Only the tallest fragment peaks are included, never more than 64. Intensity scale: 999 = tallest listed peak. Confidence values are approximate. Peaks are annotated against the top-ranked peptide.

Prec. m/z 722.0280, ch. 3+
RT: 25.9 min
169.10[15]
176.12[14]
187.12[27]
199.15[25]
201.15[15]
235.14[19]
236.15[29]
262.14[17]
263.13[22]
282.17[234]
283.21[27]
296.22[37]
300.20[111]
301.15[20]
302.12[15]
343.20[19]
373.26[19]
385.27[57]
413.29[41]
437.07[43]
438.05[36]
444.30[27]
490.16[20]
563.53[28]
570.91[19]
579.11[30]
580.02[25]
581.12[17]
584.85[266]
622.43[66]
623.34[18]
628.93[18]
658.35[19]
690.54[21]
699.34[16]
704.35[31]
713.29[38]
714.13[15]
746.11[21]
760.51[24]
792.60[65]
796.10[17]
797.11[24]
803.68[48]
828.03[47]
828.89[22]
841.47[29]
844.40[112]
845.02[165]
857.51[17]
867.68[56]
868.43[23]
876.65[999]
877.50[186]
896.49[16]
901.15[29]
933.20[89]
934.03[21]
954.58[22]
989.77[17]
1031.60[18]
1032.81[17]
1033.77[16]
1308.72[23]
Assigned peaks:
1308.72  y12
437.07  y12 3+
690.54  y13 2+
792.60  y15 2+
828.03  y16 2+
876.65  y17 2+
584.85  y17 3+
933.20  y18 2+
622.43  y18 3+
187.12  b2
300.20  b3
413.29  b4
841.47  y7-H2O
282.17  b3-H2O
385.27  a4
Hits:
  VSIIPAGM[+15.9949]AGGYTASRPQEDK, very strong
Chemical formula: C92H150N26O32S
Calculated mass: 2163.0630 Da
Protein: ATP-dependent zinc metalloprotease FtsH (ftsH, B8I4B9)
Protein positions: 446-466

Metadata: Sample details: organism: Ruminiclostridium cellulolyticum + Desulfovibrio vulgaris + Methanospirillum hungatei + Methanosaeta concilii; strain: H10 + Hildenborough + JF-1 + GP6; material: cells (quad-culture cell pellet); medium: modified VM medium with 10 g/L cellulose. The protease used was trypsin. Measured on LTQ Orbitrap Elite (HCD). Fragment masses are of low resolution, good to about 0.5 m/z.